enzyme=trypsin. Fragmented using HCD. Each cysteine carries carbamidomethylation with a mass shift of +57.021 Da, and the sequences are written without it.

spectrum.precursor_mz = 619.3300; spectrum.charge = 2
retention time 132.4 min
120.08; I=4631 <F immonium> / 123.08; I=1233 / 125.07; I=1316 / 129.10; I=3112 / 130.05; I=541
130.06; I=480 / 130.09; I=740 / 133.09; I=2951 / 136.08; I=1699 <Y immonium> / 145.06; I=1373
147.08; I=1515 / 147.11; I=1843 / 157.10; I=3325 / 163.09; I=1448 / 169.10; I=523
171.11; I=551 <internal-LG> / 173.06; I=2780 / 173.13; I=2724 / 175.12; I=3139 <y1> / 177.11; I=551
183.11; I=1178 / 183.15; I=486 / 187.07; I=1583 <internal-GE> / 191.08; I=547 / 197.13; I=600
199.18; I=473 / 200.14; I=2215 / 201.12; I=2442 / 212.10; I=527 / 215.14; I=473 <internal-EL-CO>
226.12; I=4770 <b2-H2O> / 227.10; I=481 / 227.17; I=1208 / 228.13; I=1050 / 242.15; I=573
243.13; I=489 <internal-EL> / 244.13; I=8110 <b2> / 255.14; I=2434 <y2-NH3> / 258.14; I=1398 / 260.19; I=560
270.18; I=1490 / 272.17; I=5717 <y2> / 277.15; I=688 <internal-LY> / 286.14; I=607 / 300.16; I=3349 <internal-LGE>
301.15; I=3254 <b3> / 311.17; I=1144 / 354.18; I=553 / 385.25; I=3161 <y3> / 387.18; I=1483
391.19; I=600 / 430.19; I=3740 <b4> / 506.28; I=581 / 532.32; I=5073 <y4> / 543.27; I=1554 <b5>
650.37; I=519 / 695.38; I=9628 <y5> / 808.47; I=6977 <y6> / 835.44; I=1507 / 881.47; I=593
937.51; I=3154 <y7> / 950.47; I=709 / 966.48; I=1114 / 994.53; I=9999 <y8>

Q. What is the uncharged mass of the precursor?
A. 1236.645 Da, the result of (m/z minus 1.00728) times 2.

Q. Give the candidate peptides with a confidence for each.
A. [+43.0058]-SLGELYFLPR
ID confidence: 99%

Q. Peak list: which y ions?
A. y1, y2, y3, y4, y5, y6, y7 and y8.

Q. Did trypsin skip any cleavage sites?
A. No site was missed.